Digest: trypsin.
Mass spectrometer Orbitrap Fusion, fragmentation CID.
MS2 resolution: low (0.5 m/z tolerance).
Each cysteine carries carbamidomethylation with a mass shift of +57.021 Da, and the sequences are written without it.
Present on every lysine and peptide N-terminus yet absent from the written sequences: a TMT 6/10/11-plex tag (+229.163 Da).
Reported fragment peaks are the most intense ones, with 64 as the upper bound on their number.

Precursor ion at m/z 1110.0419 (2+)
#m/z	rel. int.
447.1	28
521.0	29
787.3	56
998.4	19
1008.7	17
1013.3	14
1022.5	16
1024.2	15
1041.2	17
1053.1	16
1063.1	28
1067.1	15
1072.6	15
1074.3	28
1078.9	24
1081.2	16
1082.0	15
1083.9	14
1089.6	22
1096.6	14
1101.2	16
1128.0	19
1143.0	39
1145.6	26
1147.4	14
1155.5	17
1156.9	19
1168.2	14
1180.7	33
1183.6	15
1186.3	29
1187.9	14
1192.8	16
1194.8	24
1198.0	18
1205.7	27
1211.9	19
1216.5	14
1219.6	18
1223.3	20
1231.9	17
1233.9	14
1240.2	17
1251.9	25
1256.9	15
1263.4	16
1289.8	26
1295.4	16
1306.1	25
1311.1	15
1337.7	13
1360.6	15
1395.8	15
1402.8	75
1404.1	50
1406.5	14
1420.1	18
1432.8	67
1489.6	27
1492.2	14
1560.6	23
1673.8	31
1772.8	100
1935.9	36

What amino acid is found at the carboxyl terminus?
H, that is, histidine.

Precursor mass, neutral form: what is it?
2218.069 Da, from (m/z − 1.00728) × 2.

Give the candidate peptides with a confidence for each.
GCPNEPNFGSLSALVYQH
Certainty: 99%

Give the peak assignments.
y3+ or b2+ 447.1, b5+ 787.3, b7+ 998.4, precursor-H2O++ 1101.2, b8+ 1145.6, b11+ 1402.8, y13+ 1432.8, b12+ 1489.6, b13+ 1560.6, b14+ 1673.8, y16+ 1772.8, b16+ 1935.9

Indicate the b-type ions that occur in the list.
b5, b7, b8, b11, b12, b13, b14 and b16.